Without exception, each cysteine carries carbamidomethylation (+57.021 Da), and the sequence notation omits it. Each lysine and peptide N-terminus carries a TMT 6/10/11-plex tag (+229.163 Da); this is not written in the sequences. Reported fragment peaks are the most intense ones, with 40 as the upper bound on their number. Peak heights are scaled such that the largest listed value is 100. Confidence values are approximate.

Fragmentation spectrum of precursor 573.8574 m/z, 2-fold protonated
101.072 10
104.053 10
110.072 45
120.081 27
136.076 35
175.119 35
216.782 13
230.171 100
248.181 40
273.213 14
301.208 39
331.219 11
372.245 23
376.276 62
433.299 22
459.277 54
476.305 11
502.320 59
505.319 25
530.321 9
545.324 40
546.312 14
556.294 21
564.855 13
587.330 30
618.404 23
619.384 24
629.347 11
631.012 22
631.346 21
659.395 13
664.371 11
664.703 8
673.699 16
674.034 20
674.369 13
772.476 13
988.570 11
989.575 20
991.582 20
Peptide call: SLQTLISR (strong, 90%)
Mods: only the fixed ones | Formula: C47[13C]4H92N13[15N]O15 | Precursor mass error: +2.7 ppm | Matched intensity: 18% | Cleavages seen: 3 of 7 | Protein match: SPG11 vesicle trafficking associated, spatacsin (Spg11, A0A0G2JZP7) | Location: 1998-2005 | Organism: Rattus norvegicus | Measured neutral mass: 1145.700 Da | Residues the ladder does not order: S1-T4, I6-S7
Peak labels:
101.072,immonium Q
175.119,y1
230.171,tag ion
564.855,precursor-H2O++
659.395,b4
772.476,b5

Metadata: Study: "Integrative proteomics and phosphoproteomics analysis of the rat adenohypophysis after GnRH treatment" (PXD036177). The sample was taken from Rattus norvegicus. Experimental condition: material: adenohypophysis; multiplexed conditions: negative control and GnRH (gonadorelin) treated. The peptides come from proteins digested with trypsin. The fragmentation method was HCD, and the measurements were made on Q Exactive HF.